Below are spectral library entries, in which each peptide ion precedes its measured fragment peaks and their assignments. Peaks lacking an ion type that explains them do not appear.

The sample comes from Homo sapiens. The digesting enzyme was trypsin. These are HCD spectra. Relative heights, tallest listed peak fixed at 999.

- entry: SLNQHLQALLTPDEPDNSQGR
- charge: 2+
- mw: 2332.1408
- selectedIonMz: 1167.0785
# Product m/z|Abundance|assignment
110.072|371|imm(H)
112.087|20|imm(R-NH3)
158.094|23|y1-NH3
173.129|117|a2
175.119|113|y1
201.124|48|b2
223.156|55|int(HL-CO)
232.141|68|y2
243.110|146|int(NQ)
251.151|152|int(HL)
379.209|47|int(QHL)
380.169|37|int(NQH)
443.228|60|b4
493.257|35|int(LNQH)
544.251|63|y5-NH3
561.276|826|y5
580.286|428|b5
665.375|177|a6
675.359|48|b6-H2O
676.340|41|b6-NH3
693.372|545|b6
773.356|694|y7
804.401|66|b7-NH3
821.432|282|b7
874.455|51|b8-H2O
875.447|63|b8-NH3
884.395|168|y8-H2O
892.464|403|b8
902.399|607|y8
977.553|49|a9
988.540|60|b9-NH3
1005.551|419|b9
1017.433|62|y9
1101.615|62|b10-NH3
1114.477|999|y10
1118.643|271|b10
1201.673|71|b11-H2O
1215.532|320|y11
1219.688|142|b11
1328.610|201|y12
1441.698|137|y13
1512.735|146|y14
1623.772|155|y15-NH3
1640.808|55|y15
1753.895|49|y16
1754.861|112|b16-H2O
Certainty: firm, 99%

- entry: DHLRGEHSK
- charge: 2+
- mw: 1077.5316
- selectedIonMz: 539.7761
# Product m/z|Abundance|assignment
101.108|50|imm(K)
110.072|336|imm(H)
129.103|374|y1-H2O
130.087|136|y1-NH3
147.114|247|y1
216.136|173|y2-H2O
217.118|15|y2-NH3
223.157|11|int(HL-CO)
225.099|161|a2
234.146|581|y2
235.085|22|b2-H2O
251.152|22|int(HL)
253.094|355|b2
353.195|38|y3-H2O
366.177|76|b3
371.205|131|y3
414.200|21|b7-H2O++
423.206|330|b7++
457.718|113|b8-H2O++
466.722|365|b8++
473.255|220|y8-H2O++
482.262|999|y8++
530.770|922|precursor-H2O++
557.270|19|y5
680.351|85|a6
690.334|13|b6-H2O
691.322|15|b6-NH3
696.343|17|y6-NH3
708.345|305|b6
713.374|82|y6
809.432|45|y7-NH3
817.414|87|a7
826.459|128|y7
828.382|13|b7-NH3
845.405|362|b7
904.439|22|a8
914.418|20|b8-H2O
932.437|102|b8
Certainty: firm, 99%

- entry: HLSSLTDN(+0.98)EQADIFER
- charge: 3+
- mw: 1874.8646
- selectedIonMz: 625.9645
# Product m/z|Abundance|assignment
101.071|233|imm(Q)
102.055|566|imm(E)
110.071|368|imm(H)
120.081|999|imm(F)
175.119|390|y1
223.156|96|a2
251.150|300|b2
300.155|76|int(ADI)
304.161|103|y2
332.109|81|int(TDN(+0.98))
338.182|75|b3
360.103|75|int(DN(+0.98)E)
425.215|80|b4
430.718|137|y7-H2O++
451.230|314|y3
520.288|123|b5-H2O
538.299|203|b5
564.319|215|y4
621.341|98|b6-H2O
639.347|130|b6
679.341|377|y5
750.378|435|y6
754.372|236|b7
861.415|120|y7-NH3
869.399|144|b8
878.435|331|y7
998.444|158|b9
Certainty: firm, 99%